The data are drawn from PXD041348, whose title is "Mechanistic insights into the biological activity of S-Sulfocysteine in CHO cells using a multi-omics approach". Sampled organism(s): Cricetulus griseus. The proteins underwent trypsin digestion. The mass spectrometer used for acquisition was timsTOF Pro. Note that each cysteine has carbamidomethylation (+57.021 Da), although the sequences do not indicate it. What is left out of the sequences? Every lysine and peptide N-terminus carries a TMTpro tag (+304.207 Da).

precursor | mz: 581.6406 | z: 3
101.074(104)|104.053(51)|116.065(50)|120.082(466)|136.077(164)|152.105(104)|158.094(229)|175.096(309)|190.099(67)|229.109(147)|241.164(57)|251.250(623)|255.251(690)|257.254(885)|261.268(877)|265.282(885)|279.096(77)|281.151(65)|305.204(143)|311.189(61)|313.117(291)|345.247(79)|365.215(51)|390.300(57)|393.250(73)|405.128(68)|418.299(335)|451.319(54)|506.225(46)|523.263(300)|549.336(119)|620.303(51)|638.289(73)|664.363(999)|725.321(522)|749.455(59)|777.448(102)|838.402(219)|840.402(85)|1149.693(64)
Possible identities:
- LMDLQLSDSNFR, very high, 99%
Formula: C69[13C]7H124N18[15N]2O24S | Monoisotopic mass: 1741.8994 Da | Share of listed intensity explained: 36% | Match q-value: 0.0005
Interpreted peaks:
101.074(104) (n/a)|104.053(51) (Imm-M)|116.065(50) (n/a)|120.082(466) (Imm-F)|136.077(164) (n/a)|152.105(104) (n/a)|158.094(229) (y1-NH3)|175.096(309) (n/a)|190.099(67) (n/a)|229.109(147) (n/a)|241.164(57) (n/a)|251.250(623) (n/a)|255.251(690) (n/a)|257.254(885) (n/a)|261.268(877) (n/a)|265.282(885) (n/a)|279.096(77) (n/a)|281.151(65) (n/a)|305.204(143) (n/a)|311.189(61) (n/a)|313.117(291) (n/a)|345.247(79) (n/a)|365.215(51) (n/a)|390.300(57) (a1)|393.250(73) (n/a)|405.128(68) (n/a)|418.299(335) (b1)|451.319(54) (n/a)|506.225(46) (n/a)|523.263(300) (y4)|549.336(119) (b2)|620.303(51) (n/a)|638.289(73) (y5)|664.363(999) (b3)|725.321(522) (y6)|749.455(59) (a4)|777.448(102) (b4)|838.402(219) (y7)|840.402(85) (n/a)|1149.693(64) (n/a)